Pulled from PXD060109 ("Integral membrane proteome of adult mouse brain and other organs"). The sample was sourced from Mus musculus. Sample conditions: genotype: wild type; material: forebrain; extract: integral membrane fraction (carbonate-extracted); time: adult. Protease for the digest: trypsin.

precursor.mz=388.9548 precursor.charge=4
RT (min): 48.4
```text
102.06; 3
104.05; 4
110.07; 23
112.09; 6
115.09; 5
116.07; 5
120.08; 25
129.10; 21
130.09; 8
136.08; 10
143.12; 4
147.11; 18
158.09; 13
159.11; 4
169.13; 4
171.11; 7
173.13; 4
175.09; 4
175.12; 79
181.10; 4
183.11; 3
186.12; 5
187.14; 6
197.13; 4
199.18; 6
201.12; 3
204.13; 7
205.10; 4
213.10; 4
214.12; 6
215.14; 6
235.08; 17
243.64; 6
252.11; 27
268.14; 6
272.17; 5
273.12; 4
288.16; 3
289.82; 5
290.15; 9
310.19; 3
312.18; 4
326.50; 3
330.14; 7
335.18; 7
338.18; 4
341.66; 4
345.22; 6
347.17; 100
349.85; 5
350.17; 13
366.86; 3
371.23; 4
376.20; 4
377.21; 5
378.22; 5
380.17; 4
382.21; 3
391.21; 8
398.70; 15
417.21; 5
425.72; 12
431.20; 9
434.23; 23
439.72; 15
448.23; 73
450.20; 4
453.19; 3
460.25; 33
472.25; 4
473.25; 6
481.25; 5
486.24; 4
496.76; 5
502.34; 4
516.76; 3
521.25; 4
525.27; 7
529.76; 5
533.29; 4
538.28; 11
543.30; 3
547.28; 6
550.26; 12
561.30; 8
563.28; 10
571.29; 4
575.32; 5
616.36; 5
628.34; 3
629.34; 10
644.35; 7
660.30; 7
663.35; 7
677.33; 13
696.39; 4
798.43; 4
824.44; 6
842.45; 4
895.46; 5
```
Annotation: y1 = 175.12; y2 = 290.15; y3 = 347.17; y4 = 460.25; y5 = 561.30; b2 = 252.11; b3 = 380.17; b5++ = 350.17; b6++ = 398.70; b7 = 895.46; b7++ = 448.23; b8++ = 496.76; b9++ = 547.28; y1-NH3 = 158.09; y2-NH3 = 273.12; y3-NH3 = 330.14; b2-NH3 = 235.08; b5-NH3++ = 341.66; b7-NH3++ = 439.72; b9-H2O++ = 538.28; internal LG-CO = 143.12; internal PV-CO = 169.13; internal LG = 171.11; internal TL-CO = 187.14; internal PV = 197.13; internal TL = 215.14; immonium H = 110.07; immonium R-NH3 = 112.09; immonium Y = 136.08
Interpretation: NHQYRPVPTLGDR, 99%
Mods: none; Theoretical neutral mass: 1551.7906 Da; Share of listed intensity explained: 54%; Backbone bonds with an ion: 10 of 12; From protein: Glycoprotein m6b (Gpm6b, A2AEG6); Position in protein: 41-53; Precursor neutral mass: 1551.790 Da; Order not shown by the fragments: N1-H2, Y4-R5
Probable second peptide in the scan: VNLDMGK/2 at m/z 388.70, with y1 = 147.11; y2 = 204.13; b2 = 214.12; y3 = 335.18; y4 = 450.20; y5 = 563.28; y6 = 677.33